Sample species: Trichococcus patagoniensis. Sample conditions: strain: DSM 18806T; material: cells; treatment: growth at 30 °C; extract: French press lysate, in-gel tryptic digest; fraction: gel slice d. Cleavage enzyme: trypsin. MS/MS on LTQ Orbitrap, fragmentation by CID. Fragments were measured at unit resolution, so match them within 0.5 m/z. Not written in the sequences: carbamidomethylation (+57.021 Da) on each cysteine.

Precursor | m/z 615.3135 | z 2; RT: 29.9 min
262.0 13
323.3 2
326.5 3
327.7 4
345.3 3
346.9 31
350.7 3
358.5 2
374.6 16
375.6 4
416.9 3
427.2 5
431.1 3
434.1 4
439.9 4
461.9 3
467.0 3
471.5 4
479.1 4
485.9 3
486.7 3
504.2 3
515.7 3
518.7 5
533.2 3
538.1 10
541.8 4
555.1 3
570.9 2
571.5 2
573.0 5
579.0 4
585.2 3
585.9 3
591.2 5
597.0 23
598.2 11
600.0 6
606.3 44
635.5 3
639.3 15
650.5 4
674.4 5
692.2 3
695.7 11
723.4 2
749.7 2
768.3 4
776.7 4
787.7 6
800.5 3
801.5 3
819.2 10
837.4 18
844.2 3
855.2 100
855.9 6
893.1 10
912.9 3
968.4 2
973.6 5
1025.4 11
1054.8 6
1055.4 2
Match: GFGISETYTVR (confidence 0.99)
Modifications: none
Precursor mass error: +3.0 ppm
Bonds covered: 7 of 10
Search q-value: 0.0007
Protein match: Large ribosomal subunit protein bL19 (rplS, A0A2T5IAE0)
Position in protein: 54-64
Protein's organism: Trichococcus patagoniensis
Annotation: 538.1: y4 | 639.3: y5 | 768.3: y6 | 855.2: y7 | 968.4: y8 | 1025.4: y9 | 262.0: b3 | 591.2: b6 | 692.2: b7 | 1055.4: b10 | 674.4: b7-H2O | 837.4: b8-H2O or y7-H2O | 606.3: precursor-H2O^2